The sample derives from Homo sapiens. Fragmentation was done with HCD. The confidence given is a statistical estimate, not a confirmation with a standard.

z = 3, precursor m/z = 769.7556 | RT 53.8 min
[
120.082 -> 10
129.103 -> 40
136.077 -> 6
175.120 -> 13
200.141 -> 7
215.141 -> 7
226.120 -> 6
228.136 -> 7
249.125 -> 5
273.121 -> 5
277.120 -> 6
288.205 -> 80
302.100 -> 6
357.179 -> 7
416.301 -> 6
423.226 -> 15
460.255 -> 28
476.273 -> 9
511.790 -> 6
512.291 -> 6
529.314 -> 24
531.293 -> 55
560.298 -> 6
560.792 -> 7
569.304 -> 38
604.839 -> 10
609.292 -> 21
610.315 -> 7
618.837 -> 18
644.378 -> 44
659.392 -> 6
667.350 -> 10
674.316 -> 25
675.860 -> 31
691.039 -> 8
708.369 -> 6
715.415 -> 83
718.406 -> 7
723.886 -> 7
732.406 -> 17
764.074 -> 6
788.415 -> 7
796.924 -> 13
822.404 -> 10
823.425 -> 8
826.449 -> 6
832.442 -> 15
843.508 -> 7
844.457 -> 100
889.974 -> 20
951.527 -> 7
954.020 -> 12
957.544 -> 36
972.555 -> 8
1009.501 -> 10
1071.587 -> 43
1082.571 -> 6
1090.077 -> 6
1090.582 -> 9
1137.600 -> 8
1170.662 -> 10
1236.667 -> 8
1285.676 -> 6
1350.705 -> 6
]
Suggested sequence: KNGTKPPLDADVNLEAIAGDLR
Probability: 99%
Other contenders: none
Chemical formula: C99H167N29O34
Monoisotopic mass: 2306.2230 Da
Precursor error: +9.5 ppm
Bond coverage: 15 of 21
Protein: Nuclear valosin-containing protein-like (NVL, O15381)
Protein's organism: Homo sapiens
Neutral mass: 2306.245 Da
Order not fixed by the main ion series: N2-T4, P6-D9, G19-D20
What each peak is:
m/z 844.457: y8
m/z 715.415: y7
m/z 288.205: y2
m/z 531.293: y5
m/z 644.378: y6
m/z 1071.587: y10
m/z 569.304: b11++
m/z 957.544: y9
m/z 675.860: b13++
m/z 460.255: y4
m/z 529.314: b5
m/z 609.292: int. PPLDAD
m/z 889.974: y17++
m/z 618.837: b12++
m/z 732.406: b14++
m/z 832.442: b16++
m/z 423.226: int. PPLD
m/z 796.924: b15++
m/z 175.120: y1
m/z 954.020: y18++
m/z 1170.662: y11
m/z 667.350: b13-NH3++
m/z 476.273: b9++
m/z 1090.582: y21++ M+1
m/z 1236.667: b12
m/z 1137.600: b11
m/z 357.179: int. NLE
m/z 788.415: b15-NH3++
m/z 951.527: b9
m/z 200.141: int. NL-CO
m/z 560.792: b11-NH3++
m/z 228.136: int. NL
m/z 723.886: b14-NH3++
m/z 1350.705: b13
m/z 764.074: prec-NH3+++
m/z 560.298: b11-H2O++
m/z 512.291: b5-NH3
m/z 302.100: int. DAD
m/z 826.449: y8-H2O
m/z 226.120: b2-NH3
m/z 511.790: b10++
m/z 1285.676: y12
m/z 1090.077: y21++
m/z 273.121: int. NGT